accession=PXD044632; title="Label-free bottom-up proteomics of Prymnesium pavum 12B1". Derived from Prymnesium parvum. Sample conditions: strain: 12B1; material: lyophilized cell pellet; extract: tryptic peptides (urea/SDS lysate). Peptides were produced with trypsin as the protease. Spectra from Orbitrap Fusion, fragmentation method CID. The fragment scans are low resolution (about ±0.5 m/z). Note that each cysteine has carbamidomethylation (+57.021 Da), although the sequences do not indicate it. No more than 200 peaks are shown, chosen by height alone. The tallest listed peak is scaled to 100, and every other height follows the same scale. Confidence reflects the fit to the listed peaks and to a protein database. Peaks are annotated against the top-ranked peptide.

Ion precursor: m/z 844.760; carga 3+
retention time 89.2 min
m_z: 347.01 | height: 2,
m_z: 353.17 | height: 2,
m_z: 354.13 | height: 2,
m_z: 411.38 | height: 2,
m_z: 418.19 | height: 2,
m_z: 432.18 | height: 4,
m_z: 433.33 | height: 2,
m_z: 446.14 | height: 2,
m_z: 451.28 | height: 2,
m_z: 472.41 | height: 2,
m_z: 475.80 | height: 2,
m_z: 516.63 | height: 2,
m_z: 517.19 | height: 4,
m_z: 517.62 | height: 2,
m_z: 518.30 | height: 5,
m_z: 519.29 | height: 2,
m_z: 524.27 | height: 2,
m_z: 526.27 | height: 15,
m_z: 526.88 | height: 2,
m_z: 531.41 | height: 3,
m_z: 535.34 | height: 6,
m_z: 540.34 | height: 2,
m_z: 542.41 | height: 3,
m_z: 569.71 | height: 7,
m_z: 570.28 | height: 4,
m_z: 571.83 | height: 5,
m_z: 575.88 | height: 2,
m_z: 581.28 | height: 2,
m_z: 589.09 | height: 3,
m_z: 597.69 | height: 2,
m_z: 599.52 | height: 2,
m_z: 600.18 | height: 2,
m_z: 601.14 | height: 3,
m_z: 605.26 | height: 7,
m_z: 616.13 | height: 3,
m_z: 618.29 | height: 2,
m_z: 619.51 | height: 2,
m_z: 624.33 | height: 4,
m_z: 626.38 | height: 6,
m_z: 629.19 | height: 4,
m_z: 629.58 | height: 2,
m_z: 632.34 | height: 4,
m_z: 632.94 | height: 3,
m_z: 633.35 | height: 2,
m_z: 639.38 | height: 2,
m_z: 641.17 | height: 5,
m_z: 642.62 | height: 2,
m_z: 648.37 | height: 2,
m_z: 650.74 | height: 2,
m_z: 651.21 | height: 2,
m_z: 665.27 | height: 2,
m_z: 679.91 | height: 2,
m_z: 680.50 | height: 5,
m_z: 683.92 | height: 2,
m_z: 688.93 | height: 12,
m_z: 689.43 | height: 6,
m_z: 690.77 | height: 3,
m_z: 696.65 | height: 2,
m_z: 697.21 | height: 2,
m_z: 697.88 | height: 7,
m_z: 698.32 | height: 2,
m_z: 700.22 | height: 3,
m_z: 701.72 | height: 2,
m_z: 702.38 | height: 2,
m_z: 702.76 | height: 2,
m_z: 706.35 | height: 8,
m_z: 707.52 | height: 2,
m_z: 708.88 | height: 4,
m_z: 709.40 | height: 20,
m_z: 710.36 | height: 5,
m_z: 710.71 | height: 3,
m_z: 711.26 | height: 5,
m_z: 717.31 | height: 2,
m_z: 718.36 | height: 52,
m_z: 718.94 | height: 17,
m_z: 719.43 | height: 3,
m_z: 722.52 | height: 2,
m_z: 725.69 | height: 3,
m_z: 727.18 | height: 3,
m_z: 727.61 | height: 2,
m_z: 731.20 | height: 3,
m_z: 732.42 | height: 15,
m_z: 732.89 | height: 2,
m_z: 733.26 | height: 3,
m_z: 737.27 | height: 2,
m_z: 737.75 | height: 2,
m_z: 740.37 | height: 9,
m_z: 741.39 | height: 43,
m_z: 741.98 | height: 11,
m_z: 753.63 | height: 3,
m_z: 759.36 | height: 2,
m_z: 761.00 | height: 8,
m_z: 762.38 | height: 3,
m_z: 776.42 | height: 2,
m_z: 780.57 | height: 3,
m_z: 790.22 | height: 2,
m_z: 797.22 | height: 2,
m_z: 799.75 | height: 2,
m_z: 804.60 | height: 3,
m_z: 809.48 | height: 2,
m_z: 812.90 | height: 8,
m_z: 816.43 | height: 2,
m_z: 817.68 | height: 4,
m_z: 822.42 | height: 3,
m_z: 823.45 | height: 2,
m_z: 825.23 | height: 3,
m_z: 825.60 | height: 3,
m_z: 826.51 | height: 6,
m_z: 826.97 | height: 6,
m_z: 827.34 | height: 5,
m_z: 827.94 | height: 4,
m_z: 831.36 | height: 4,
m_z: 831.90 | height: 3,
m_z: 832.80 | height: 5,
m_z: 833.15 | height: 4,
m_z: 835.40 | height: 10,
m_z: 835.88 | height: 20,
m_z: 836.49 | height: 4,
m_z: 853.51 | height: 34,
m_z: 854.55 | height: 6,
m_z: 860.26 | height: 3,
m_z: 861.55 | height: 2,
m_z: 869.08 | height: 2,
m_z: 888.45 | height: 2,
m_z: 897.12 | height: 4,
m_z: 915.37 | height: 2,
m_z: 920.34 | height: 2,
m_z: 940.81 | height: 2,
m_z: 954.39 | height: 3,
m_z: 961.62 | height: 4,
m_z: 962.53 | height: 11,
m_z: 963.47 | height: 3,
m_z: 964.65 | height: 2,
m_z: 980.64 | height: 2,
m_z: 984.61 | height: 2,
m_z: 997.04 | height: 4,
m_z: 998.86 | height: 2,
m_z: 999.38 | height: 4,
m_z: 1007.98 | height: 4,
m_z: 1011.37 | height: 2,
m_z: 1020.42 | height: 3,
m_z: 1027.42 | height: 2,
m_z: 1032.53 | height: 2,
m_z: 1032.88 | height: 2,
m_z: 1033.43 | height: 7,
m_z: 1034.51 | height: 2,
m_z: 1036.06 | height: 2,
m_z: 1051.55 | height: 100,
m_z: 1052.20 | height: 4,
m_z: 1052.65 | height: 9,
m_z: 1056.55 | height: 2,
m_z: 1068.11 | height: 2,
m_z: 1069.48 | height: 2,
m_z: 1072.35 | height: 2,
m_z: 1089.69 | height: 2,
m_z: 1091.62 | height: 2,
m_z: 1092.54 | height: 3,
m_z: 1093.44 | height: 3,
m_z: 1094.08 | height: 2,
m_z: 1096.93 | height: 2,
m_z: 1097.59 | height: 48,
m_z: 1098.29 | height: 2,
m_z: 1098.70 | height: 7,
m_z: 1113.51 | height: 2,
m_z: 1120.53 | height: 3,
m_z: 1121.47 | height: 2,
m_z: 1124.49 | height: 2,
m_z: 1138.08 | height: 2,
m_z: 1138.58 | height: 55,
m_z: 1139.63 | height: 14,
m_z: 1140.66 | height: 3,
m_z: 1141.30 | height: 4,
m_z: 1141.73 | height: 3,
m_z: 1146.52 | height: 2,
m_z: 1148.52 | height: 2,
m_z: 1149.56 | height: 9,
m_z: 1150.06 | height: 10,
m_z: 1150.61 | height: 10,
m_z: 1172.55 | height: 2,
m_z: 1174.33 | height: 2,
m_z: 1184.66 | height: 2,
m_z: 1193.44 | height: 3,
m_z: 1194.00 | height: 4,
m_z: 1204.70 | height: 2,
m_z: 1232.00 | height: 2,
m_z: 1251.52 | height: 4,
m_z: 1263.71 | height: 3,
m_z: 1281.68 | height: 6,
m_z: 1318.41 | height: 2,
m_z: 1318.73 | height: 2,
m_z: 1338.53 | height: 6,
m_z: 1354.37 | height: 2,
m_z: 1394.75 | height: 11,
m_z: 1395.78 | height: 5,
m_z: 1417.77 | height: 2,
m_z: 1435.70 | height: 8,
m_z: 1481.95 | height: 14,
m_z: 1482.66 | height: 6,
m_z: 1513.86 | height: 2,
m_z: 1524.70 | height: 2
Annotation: 518.30: y5; 605.26: y6 +S; 706.35: y7 +T; 1051.55: y10 +PTM(+15.99); 526.27: y10^2; 1138.58: y11 +S; 1435.70: y14 +PSL; 718.36: y14^2; 1149.56: y22^2; 540.34: b5; 740.37: b7 +TV; 1097.59: b10 +LPF; 1281.68: b12 +PS; 1394.75: b13 +L; 1481.95: b14 +S; 741.39: b14^2; 709.40: y14-H2O^2; 688.93: b13-H2O^2; 732.42: b14-H2O^2; 835.40: y8-H2O or b8-H2O; 853.51: b8 or y8; 519.29: y5 M+1; 707.52: y7 M+1; 1139.63: y11 M+1; 1395.78: b13 M+1
Best hit: AYPAHTVLPFPSLSPTM(+15.99)TSGNISK
Confidence in the match: good, 90%
Competing matches: AYPAHTVLPFPSLSP(+15.99)TMTSGNISK [speculative, 5%]
Modified residues: oxidation on M17
Chemical formula: C114H178N28O35S
Theoretical neutral mass: 2531.2730 Da
Matched intensity: 47%
Backbone bonds with an ion: 10 of 23
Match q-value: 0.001
Species: Prymnesium parvum
Order not shown by the fragments: A1-Y2, P3-H5, T6-V7, L8-F10, P11-S12, P15-M17, G20-K24